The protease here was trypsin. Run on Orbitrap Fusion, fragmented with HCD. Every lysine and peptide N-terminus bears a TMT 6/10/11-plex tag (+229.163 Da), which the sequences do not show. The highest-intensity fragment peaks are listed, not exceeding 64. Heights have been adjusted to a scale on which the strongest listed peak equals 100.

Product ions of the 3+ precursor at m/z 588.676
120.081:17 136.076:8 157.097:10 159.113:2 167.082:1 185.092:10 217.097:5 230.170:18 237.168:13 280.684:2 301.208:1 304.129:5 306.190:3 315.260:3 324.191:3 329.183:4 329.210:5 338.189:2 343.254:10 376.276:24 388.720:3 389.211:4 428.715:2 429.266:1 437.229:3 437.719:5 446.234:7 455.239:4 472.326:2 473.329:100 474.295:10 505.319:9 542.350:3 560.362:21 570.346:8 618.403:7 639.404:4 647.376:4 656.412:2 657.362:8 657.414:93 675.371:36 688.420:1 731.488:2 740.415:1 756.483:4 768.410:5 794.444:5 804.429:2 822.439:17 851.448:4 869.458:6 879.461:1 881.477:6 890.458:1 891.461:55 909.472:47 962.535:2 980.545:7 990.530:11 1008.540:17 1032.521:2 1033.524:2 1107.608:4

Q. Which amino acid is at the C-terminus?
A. It is lysine (K).

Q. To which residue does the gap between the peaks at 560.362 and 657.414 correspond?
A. The difference is 97.052, which corresponds to proline (P), residue mass 97.053.

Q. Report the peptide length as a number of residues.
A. Number of residues: 12.

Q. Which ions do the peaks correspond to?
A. y(1) 376.276, y(2) 473.329, y(2)(2+) 237.168, y(3) 560.362, y(3)(2+) 280.684, y(4) 657.414, y(4)(2+) 329.210, y(5) 756.483, b(1) 343.254, b(2) 474.295, b(4) 675.371, b(5) 822.439, b(6) 909.472, b(7) 1008.540, b(8) 1107.608, y(3)-H2O 542.350, y(4)-H2O 639.404, b(4)-H2O 657.362, b(5)-H2O 804.429, b(6)-H2O 891.461, b(7)-H2O 990.530, a(1) 315.260, a(4) 647.376, a(5) 794.444, a(6) 881.477, a(7) 980.545, internal PS-CO 157.097, internal PS-H2O 167.082, internal PS 185.092, immonium F 120.081, cleaved tag 230.170

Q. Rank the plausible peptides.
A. IMNSFSVVPSPK
Confidence: 0.99

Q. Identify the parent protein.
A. Tubulin beta chain (betaTub97EF, Q9VAX7), residues 163 to 174.

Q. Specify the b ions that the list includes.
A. b1, b2, b4, b5, b6, b7 and b8.

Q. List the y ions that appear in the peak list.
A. y1, y2, y3, y4 and y5.